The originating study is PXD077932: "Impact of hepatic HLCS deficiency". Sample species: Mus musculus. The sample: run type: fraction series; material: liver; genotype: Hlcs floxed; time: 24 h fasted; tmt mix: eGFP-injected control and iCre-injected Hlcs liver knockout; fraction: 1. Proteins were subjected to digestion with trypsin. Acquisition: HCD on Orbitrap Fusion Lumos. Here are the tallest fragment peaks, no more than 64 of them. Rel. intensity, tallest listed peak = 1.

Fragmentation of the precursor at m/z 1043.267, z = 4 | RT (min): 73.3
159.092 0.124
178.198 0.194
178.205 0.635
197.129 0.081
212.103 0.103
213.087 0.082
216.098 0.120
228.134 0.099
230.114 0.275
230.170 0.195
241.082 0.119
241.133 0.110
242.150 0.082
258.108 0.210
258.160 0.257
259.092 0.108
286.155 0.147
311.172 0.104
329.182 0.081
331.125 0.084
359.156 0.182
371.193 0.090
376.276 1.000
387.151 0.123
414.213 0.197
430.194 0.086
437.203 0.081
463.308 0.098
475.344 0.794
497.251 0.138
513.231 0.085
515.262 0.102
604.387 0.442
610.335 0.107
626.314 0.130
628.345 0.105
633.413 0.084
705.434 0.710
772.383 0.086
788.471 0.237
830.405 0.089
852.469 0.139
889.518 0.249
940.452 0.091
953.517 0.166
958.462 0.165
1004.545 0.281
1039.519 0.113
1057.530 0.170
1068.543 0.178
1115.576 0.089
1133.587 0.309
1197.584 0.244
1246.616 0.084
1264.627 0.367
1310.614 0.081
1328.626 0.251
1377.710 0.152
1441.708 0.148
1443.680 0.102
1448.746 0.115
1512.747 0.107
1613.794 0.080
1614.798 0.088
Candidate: WVQTLSDQVQEELQSSQVTQELTALMEDTM(ox)TEVK(tmt)
P(correct): 0.99
Close rivals: none found
Modified residues: oxidation on M30 and a TMT 6/10/11-plex tag on K34
Molecular formula: C174[13C]4H290N43[15N]O66S2
Monoisotopic mass: 4169.0235 Da
Intensity explained: 85%
Bond coverage: 20 of 33
Order taken from the database: W1-V2, S6-D7, Q10-E12, L13-L22
Matched peaks:
159.092 0.124 <imm(W)>
178.198 0.194 <?>
178.205 0.635 <?>
197.129 0.081 <?>
212.103 0.103 <internal-QT-18>
213.087 0.082 <?>
216.098 0.120 <internal-QS>
228.134 0.099 <internal-VQ>
230.114 0.275 <internal-QT>
230.170 0.195 <whole tag>
241.082 0.119 <internal-EE-18>
241.133 0.110 <?>
242.150 0.082 <internal-LQ>
258.108 0.210 <internal-QE>
258.160 0.257 <a2>
259.092 0.108 <internal-EE>
286.155 0.147 <b2>
311.172 0.104 <internal-VQT-18>
329.182 0.081 <internal-VQT>
331.125 0.084 <internal-SDQ>
359.156 0.182 <internal-TQE>
371.193 0.090 <internal-ELQ>
376.276 1.000 <y1>
387.151 0.123 <internal-QEE>
414.213 0.197 <b3>
430.194 0.086 <internal-SDQV>
437.203 0.081 <?>
463.308 0.098 <?>
475.344 0.794 <y2>
497.251 0.138 <b4-18>
513.231 0.085 <?>
515.262 0.102 <b4>
604.387 0.442 <y3>
610.335 0.107 <b5-18>
626.314 0.130 <?>
628.345 0.105 <b5>
633.413 0.084 <?>
705.434 0.710 <y4>
772.383 0.086 <?>
788.471 0.237 <y5-64>
830.405 0.089 <b7>
852.469 0.139 <y5>
889.518 0.249 <y6-64>
940.452 0.091 <b8-18>
953.517 0.166 <y6>
958.462 0.165 <b8>
1004.545 0.281 <y7-64>
1039.519 0.113 <b9-18>
1057.530 0.170 <b9>
1068.543 0.178 <y7>
1115.576 0.089 <?>
1133.587 0.309 <y8-64>
1197.584 0.244 <y8>
1246.616 0.084 <?>
1264.627 0.367 <y9-64>
1310.614 0.081 <y9-18>
1328.626 0.251 <y9>
1377.710 0.152 <y10-64>
1441.708 0.148 <y10>
1443.680 0.102 <b12>
1448.746 0.115 <y11-64>
1512.747 0.107 <y11>
1613.794 0.080 <y12>
1614.798 0.088 <y12 isotope>